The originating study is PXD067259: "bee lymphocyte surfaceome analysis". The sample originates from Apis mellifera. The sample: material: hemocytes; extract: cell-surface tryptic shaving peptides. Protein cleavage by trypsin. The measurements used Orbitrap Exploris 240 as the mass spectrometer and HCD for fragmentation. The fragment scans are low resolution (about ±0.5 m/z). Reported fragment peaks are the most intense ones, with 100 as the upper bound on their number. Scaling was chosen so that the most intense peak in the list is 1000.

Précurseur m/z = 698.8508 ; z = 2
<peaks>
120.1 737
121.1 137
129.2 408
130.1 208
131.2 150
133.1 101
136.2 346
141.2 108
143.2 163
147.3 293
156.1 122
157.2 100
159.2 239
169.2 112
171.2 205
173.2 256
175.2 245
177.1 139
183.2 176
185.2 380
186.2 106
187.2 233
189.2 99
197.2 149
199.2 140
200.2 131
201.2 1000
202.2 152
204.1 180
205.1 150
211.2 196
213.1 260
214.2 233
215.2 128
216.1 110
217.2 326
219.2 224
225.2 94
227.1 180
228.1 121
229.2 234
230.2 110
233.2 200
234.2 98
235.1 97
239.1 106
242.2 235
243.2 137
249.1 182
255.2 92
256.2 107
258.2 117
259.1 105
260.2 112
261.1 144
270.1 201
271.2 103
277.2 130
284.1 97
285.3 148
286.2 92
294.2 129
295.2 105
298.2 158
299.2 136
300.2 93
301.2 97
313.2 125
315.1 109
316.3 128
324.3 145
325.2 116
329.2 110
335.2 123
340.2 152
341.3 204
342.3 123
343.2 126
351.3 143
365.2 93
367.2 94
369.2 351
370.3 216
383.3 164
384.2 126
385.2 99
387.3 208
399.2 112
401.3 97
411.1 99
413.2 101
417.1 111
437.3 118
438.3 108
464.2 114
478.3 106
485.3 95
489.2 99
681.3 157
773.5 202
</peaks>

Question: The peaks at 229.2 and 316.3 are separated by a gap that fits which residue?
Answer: Measured gap 87.1 versus residue mass 87.0: a match to serine (S).

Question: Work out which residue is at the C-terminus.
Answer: Lysine, i.e. K.

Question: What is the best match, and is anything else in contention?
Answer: DISTATETNLFGK
Estimated probability: 0.99

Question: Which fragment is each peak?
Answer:
147.3,y1
204.1,y2
351.3,y3
464.2,y4
229.2,b2
316.3,b3
417.1,b4
129.2,y1-H2O
211.2,b2-H2O
298.2,b3-H2O
399.2,b4-H2O
201.2,a2
120.1,F immonium